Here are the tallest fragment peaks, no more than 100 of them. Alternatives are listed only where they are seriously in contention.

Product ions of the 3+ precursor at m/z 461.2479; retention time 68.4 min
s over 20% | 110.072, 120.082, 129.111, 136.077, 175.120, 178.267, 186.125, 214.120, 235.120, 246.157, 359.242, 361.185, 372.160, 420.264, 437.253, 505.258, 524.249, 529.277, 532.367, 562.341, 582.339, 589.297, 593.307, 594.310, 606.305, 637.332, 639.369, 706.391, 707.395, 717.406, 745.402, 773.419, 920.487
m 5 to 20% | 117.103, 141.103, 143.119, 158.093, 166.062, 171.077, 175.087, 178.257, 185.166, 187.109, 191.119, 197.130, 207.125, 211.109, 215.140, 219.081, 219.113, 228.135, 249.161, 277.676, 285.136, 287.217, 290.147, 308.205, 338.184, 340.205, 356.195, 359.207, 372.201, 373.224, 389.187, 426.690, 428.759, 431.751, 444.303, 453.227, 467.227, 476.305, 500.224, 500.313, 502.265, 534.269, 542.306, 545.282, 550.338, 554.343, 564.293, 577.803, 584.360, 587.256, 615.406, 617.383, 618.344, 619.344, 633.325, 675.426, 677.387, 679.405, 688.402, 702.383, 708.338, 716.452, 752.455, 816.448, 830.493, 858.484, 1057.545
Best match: VQPHFAISETPR
Confidence: 0.99
Formula: C62H96N18O18
Precursor mass error: +5.0 ppm
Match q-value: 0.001
From protein: Probable oxidoreductase protein (RHE_CH01264, Q2KAR7)
Protein positions: 225-236
Neutral mass: 1380.722 Da
Peak assignments:
m/z 110.07: immonium H
m/z 120.08: immonium F
m/z 158.09: y1-NH3
m/z 175.12: y1
m/z 211.11: b2-NH3
m/z 228.14: b2
m/z 356.20: y3-NH3
m/z 373.22: y3
m/z 453.23: int. PHFA
m/z 502.27: y4
m/z 505.26: b9++
m/z 529.28: y9++
m/z 577.80: y10++
m/z 589.30: y5
m/z 633.33: y11-NH3++
m/z 702.38: y6
m/z 773.42: y7
m/z 920.49: y8
m/z 1057.55: y9

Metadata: Species of origin: Rhizobium etli CFN 42. Experimental condition: strain: CFN42; material: bacteroids from root nodules; setting: symbiosis with Phaseolus vulgaris; time: 18 days post-inoculation. Cleavage enzyme: trypsin. The mass spectrometer used was LTQ, with HCD as the fragmentation method.